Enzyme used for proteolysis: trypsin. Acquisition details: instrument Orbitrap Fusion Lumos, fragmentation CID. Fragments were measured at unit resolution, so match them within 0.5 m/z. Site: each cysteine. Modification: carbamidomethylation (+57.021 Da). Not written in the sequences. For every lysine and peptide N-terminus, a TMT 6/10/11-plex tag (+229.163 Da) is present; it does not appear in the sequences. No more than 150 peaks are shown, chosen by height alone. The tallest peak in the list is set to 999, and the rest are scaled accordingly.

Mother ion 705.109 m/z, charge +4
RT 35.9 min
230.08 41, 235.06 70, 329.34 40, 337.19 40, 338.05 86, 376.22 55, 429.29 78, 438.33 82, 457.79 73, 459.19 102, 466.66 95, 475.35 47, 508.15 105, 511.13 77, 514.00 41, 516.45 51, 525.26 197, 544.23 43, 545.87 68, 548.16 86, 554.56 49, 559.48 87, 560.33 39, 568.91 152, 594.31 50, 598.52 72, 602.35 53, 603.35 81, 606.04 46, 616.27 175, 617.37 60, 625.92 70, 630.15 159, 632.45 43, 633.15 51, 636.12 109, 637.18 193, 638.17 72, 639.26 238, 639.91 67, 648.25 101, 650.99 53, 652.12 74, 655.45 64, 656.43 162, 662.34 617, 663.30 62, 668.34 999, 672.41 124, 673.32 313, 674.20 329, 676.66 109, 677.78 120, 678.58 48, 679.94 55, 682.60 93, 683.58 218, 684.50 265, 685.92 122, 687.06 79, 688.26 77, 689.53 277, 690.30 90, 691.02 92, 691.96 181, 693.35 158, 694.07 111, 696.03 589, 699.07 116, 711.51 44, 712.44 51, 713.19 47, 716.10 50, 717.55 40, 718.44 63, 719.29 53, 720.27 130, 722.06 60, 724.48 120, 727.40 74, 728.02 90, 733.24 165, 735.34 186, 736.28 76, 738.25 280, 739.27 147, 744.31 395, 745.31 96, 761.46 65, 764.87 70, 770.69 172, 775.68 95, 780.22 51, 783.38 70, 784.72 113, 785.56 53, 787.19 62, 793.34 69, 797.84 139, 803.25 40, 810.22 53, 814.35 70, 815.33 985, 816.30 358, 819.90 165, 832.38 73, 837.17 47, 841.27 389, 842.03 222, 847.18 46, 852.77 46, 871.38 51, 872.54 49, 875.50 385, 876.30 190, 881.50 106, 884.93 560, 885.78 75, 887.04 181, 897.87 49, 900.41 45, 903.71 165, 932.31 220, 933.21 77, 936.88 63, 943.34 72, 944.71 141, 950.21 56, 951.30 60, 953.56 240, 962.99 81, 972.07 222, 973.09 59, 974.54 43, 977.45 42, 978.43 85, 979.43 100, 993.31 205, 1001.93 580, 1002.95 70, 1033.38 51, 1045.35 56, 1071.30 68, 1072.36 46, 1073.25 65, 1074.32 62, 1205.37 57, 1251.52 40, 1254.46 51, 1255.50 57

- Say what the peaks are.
  438.33 y_7^2, 466.66 y_8^2, 508.15 y_4, 525.26 b_8^2, 568.91 b_9^2, 603.35 y_10^2, 637.18 y_5, 638.17 y_5 M+1, 673.32 b_4, 676.66 y_11^2, 720.27 y_12^2 or y_6-H2O, 724.48 b_12-H2O^2, 733.24 b_12^2, 738.25 y_6, 739.27 y_6 M+1, 744.31 b_5, 745.31 b_5 M+1, 784.72 y_13^2, 797.84 b_13-H2O^2, 815.33 b_6, 816.30 b_6 M+1, 841.27 y_14^2, 875.50 y_7, 884.93 y_15^2, 887.04 b_14^2, 932.31 y_8, 933.21 y_8 M+1, 943.34 b_15^2, 953.56 y_16^2, 962.99 b_16-H2O^2, 972.07 b_16^2, 1001.93 y_17^2, 1045.35 y_9, 1205.37 y_10

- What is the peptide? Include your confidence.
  {"VSWAAAPHSIESFCLGHTEFVSR": 0.99}